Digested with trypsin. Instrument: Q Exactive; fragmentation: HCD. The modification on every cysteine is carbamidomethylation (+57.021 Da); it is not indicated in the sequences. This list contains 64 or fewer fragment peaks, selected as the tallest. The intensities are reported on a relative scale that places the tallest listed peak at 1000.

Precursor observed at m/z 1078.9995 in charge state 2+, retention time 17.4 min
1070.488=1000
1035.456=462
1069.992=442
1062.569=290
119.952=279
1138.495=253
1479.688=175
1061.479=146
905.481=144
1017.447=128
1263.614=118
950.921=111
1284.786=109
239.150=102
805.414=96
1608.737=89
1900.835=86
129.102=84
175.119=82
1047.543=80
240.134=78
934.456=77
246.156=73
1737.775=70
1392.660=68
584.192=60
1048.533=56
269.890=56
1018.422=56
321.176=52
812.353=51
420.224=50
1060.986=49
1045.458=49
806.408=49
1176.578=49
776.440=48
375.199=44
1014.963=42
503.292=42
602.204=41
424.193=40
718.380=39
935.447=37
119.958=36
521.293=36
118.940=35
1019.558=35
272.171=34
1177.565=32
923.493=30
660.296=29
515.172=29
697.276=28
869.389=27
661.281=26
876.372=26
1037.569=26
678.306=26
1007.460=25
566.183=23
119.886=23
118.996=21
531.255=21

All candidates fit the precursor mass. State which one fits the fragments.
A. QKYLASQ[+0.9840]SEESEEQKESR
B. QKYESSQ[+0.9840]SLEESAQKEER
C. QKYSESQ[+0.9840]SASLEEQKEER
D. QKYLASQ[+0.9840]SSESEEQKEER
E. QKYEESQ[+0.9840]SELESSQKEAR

E, sequence QKYEESQ[+0.9840]SELESSQKEAR.

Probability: 99%
Annotation: 175.119 y1, 239.150 b2-H2O, 240.134 b2-NH3, 246.156 y2, 375.199 y3, 420.224 b3, 503.292 y4, 531.255 b4-H2O, 660.296 b5-H2O, 661.281 b5-NH3, 678.306 b5, 718.380 y6, 805.414 y7, 869.389 y15 2+, 876.372 b7-H2O, 934.456 y8, 950.921 y16 2+, 1014.963 y17 2+, 1047.543 y9, 1069.992 precursor-H2O 2+, 1070.488 precursor-NH3 2+, 1176.578 y10, 1263.614 y11, 1392.660 y12, 1479.688 y13, 1608.737 y14, 1737.775 y15, 1900.835 y16